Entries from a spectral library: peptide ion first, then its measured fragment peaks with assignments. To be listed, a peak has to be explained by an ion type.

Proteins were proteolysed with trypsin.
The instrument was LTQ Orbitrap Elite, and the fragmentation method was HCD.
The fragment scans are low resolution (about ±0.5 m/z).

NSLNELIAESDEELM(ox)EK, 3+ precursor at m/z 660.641
423.33[0.40] "y3"
536.29[0.73] "y4"
558.18[0.49] "b5"
665.34[0.59] "y5"
671.41[0.62] "b6"
794.50[0.49] "y6"
855.56[0.31] "b8"
909.36[0.43] "y7"
996.48[1.00] "y8"
997.40[0.55] "y8 iso1"
1196.67[0.52] "y10"
Match probability: 0.99

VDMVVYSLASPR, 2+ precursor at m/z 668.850
187.07[0.09] "a2"
215.09[0.25] "b2"
255.12[0.10] "y2-NH3"
272.14[0.13] "y2"
346.19[0.66] "b3"
359.09[0.57] "y3"
417.25[0.17] "a4"
430.17[0.30] "y4"
445.20[0.35] "b4"
543.30[0.16] "y5"
630.41[0.45] "y6"
631.39[0.09] "y6 iso1"
793.51[1.00] "y7"
794.50[0.26] "y7 iso1"
892.52[0.86] "y8"
893.55[0.44] "y8 iso1"
1122.73[0.11] "y10"
1237.69[0.09] "y11"
Match probability: 0.99

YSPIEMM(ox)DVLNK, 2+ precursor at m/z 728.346
129.16[0.23] "y1-H2O"
147.09[0.16] "y1"
223.16[0.39] "a2"
244.11[0.08] "y2-NH3"
251.12[0.14] "b2"
261.13[0.27] "y2"
330.24[0.11] "b3-H2O"
374.24[0.20] "y3"
473.30[0.12] "y4"
571.41[0.19] "y5-NH3"
588.32[0.10] "y5"
603.37[1.00] "y10 2+"
647.01[0.09] "y11 2+"
735.35[0.18] "y6"
866.48[0.28] "y7"
867.36[0.10] "y7 iso1"
977.46[0.08] "y8-H2O"
995.49[0.70] "y8"
996.49[0.32] "y8 iso1"
1108.64[0.16] "y9"
1109.57[0.08] "y9 iso1"
1205.69[0.21] "y10"
1206.69[0.09] "y10 iso1"
Match probability: 0.95